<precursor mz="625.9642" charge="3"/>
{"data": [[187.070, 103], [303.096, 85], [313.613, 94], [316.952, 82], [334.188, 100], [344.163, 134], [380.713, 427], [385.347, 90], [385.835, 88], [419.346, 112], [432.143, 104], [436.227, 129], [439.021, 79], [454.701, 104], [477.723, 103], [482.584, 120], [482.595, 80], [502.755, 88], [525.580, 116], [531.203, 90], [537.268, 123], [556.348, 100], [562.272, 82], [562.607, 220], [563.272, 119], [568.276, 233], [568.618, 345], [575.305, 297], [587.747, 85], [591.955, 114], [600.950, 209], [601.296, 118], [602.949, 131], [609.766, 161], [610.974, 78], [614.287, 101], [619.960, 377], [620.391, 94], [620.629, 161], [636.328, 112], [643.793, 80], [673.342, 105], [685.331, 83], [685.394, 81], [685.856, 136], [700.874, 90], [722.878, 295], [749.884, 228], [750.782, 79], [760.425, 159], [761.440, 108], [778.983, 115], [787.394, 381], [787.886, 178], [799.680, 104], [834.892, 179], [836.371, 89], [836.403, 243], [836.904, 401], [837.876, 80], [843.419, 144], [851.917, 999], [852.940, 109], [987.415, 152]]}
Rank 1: [Acetyl]-MEEVRGENEGKLEKEG [0.99]
Modifications: acetylation on the N-terminus | Elemental formula: C76H126N22O31S | Intensity explained: 48% | Bonds covered: 9 of 15 | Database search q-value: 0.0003 | Measured neutral mass: 1874.871 Da | Order taken from the database: G6-N8, G10-K11, L12-K14, E15-G16
Interpreted peaks: 187.07 -> y(2)-H2O+, 303.10 -> b(2)+, 344.16 -> b(5)++, 380.71 -> y(7)++, 432.14 -> b(3)+, 436.23 -> y(8)-H2O++, 531.20 -> b(4)+, 568.28 -> y(15)+++, 575.31 -> y(5)+, 619.96 -> prec-H2O+++, 673.34 -> y(12)++, 685.39 -> y(6)-H2O+, 722.88 -> y(13)++, 760.43 -> y(7)+, 787.39 -> y(14)++, 836.40 -> b(14)++, 836.90 -> b(14)++ isotope, 843.42 -> y(15)-NH3++, 851.92 -> y(15)++, 987.42 -> b(8)+

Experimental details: Species: Mus musculus. Conditions of this sample: material: hippocampus; extract: endogenous peptide extract. Keep in mind that nobody digested this sample with a protease before measuring it. Data were collected on timsTOF HT.